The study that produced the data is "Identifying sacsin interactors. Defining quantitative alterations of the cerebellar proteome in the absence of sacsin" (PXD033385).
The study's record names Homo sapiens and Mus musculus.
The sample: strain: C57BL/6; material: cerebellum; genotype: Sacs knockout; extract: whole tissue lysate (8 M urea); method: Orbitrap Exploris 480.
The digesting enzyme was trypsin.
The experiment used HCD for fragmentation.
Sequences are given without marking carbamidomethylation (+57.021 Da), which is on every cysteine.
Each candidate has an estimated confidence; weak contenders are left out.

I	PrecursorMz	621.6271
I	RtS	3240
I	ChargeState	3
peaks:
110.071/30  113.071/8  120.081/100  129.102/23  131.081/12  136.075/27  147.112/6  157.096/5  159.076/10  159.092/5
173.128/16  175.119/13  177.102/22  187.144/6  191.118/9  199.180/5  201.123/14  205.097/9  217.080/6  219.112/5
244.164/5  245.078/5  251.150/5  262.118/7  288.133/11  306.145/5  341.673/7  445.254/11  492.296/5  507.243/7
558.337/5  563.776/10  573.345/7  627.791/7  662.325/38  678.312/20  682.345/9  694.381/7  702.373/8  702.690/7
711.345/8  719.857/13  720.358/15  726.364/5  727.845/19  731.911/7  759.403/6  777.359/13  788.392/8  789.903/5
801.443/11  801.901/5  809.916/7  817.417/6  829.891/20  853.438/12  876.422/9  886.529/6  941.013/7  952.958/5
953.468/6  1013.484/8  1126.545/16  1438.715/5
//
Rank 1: GFGFVTFETSSDADRAR (0.90)
Elemental formula: C81H119N23O28 | Calculated monoisotopic mass: 1861.8595 Da | Intensity explained: 30% | Bond coverage: 6 of 16 | Order not shown by the fragments: G1-F2, F7-A16
Interpreted peaks:
120.08 → immonium F
175.12 → y1
177.10 → a2
205.10 → b2
262.12 → b3
627.79 → y11++
678.31 → y12++
727.85 → y13++
829.89 → y15++